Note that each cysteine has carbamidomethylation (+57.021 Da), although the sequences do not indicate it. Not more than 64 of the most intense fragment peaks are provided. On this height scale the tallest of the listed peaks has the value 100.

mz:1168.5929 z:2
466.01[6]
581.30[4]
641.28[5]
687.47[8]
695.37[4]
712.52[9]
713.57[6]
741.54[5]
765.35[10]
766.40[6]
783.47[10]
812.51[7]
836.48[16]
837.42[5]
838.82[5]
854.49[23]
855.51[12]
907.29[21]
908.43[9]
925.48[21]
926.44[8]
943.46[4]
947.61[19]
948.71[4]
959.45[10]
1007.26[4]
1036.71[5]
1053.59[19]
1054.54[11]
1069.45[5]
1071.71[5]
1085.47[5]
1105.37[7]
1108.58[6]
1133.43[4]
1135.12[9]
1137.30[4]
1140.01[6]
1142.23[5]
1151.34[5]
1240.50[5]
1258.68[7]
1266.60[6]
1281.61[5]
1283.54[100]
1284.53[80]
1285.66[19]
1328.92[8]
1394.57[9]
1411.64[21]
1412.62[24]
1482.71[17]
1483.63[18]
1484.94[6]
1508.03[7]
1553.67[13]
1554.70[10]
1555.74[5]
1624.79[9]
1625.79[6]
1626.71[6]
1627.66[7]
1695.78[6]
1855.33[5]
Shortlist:
1. LATAAAAAAAAAQPDQQQQQQQR (fairly confident)
Chemical formula: C95H158N34O35; Calculated monoisotopic mass: 2335.1629 Da; Precursor mass error: +3.6 ppm; Backbone bonds with an ion: 9 of 22; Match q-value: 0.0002; Neutral mass: 2335.171 Da; Residues whose order the peaks leave open: L1-A8, P14-D15, Q19-R23
Peak labels: [(641.28, "b8"), (687.47, "y5"), (695.37, "b9-NH3"), (712.52, "b9"), (765.35, "b10-H2O"), (783.47, "b10"), (836.48, "b11-H2O"), (837.42, "b11-H2O M+1"), (854.49, "b11"), (855.51, "b11 M+1"), (925.48, "b12 or y7-H2O"), (943.46, "y7"), (1053.59, "b13"), (1071.71, "y8"), (1266.60, "y10-NH3"), (1283.54, "y10"), (1284.53, "y10 M+1"), (1394.57, "y11-NH3"), (1411.64, "y11"), (1482.71, "y12"), (1483.63, "y12 M+1"), (1553.67, "y13"), (1554.70, "y13 M+1"), (1624.79, "y14"), (1625.79, "y14 M+1"), (1695.78, "y15")]

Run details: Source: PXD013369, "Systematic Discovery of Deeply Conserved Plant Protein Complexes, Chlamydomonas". The sample was sourced from Chlamydomonas reinhardtii. Sample conditions: run type: fraction series; strain: UTEX 2337 (cell wall-less); material: whole cells; extract: nuclear extract (CelLytic PN kit); method: size exclusion fractionation (BioSep-SEC-s4000), Orbitrap Fusion; fraction: 14. Proteins were cut into peptides with trypsin. The fragment scans are low resolution (about ±0.5 m/z).